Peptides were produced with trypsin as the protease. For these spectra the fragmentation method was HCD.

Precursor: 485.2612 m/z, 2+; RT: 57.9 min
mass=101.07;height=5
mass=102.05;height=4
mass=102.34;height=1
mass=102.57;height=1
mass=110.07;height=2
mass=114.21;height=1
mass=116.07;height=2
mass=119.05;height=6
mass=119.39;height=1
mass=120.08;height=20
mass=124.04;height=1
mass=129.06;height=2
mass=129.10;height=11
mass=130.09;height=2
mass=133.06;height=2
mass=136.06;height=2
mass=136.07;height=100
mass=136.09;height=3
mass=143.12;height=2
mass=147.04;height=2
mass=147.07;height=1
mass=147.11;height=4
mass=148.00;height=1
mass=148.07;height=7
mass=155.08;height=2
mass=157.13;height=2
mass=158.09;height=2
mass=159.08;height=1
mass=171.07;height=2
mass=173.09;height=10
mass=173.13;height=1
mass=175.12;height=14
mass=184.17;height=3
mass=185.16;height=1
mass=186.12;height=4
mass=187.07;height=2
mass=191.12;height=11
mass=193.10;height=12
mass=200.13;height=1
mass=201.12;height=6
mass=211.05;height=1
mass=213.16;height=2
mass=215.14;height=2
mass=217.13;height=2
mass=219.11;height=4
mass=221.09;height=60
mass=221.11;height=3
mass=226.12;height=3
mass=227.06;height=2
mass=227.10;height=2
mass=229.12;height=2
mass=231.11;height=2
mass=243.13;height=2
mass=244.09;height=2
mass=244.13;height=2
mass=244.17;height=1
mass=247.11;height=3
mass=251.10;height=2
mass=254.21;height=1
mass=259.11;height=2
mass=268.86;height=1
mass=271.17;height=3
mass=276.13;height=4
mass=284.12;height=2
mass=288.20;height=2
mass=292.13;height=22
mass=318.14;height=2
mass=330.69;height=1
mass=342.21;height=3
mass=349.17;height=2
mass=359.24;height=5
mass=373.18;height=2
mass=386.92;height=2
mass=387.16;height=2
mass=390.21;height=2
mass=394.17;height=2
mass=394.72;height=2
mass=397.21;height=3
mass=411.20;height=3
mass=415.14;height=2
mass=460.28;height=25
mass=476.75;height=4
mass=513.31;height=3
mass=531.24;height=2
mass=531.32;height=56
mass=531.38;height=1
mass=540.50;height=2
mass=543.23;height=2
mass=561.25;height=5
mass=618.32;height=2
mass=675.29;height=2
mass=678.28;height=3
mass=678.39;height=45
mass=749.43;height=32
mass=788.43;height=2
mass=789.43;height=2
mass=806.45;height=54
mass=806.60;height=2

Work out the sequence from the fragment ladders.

The neutral mass is 968.508 Da for the 2+ precursor at m/z 485.2612.

y ladder as read from the C-terminus, with water plus a proton (19.018) as the base:
y1 175.12: +156.10 = R
y2 288.20: +113.08 = L/I
y3 359.24: +71.04 = A
y4 460.28: +101.04 = T
y5 531.32: +71.04 = A
y6 678.39: +147.07 = F
y7 749.43: +71.04 = A
y8 806.45: +57.02 = G
From the end of the y ladder to the whole peptide (MH+): 163.07 = Y

Take a proton (1.007) as the start and read the b series from the N-terminus:
b2 221.09: +220.08 = a gap consistent with G + Y
b3 292.13: +71.04 = A

So the match is YGAFATALR, and its mass works out to 968.508 Da. The mass differences alone cannot distinguish L from I.

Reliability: firm, 99%
Annotation: 101.07: int GA-CO, 120.08: imm(F), 129.06: int GA, 136.07: imm(Y), 155.08: int AT-H2O, 158.09: y1-NH3, 173.09: int AT, 175.12: y1, 191.12: int AF-CO, 193.10: a2, 219.11: int AF, 221.09: b2, 226.12: int ATA-H2O, 244.13: int ATA, 271.17: y2-NH3, 276.13: int GAF, 288.20: y2, 292.13: b3, 330.69: y6-H2O²⁺, 342.21: y3-NH3, 359.24: y3, 394.72: y8-H2O²⁺, 460.28: y4, 476.75: p-NH3²⁺, 513.31: y5-H2O, 531.32: y5, 678.39: y6, 749.43: y7, 788.43: y8-H2O, 806.45: y8